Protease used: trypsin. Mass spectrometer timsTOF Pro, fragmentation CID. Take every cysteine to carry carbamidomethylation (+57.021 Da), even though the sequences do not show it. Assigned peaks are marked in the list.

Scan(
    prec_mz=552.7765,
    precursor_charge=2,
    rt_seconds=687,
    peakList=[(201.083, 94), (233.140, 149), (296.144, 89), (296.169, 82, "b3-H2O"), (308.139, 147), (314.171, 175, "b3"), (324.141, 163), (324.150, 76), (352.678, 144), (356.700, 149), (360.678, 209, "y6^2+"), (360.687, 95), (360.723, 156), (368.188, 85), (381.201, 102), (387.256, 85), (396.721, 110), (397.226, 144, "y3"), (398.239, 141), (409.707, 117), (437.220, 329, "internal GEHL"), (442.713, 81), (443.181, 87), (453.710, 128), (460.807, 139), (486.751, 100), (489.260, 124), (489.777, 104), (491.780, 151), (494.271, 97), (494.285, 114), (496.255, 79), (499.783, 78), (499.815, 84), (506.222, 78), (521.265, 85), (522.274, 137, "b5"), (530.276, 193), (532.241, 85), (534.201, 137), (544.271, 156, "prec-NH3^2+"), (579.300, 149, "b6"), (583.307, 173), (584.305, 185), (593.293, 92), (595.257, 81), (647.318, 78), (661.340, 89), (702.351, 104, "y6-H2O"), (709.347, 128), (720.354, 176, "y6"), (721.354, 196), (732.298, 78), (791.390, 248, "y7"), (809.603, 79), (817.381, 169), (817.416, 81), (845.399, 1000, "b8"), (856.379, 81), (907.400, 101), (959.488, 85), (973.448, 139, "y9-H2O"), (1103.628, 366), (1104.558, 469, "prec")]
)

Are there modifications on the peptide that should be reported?
Negative.

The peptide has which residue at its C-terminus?
The residue is glutamine (Q).

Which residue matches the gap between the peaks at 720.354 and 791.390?
Difference 71.036, in line with alanine (A) (residue mass 71.037).

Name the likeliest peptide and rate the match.
LAEAHGEHLQ
Estimated confidence: 0.99
Alternatives: none

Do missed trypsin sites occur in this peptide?
No, none.

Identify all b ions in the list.
b3, b5, b6 and b8.

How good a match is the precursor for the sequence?
By calculation the m/z is 552.7753, which means an error of +2.2 ppm.

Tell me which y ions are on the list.
y3, y6 and y7.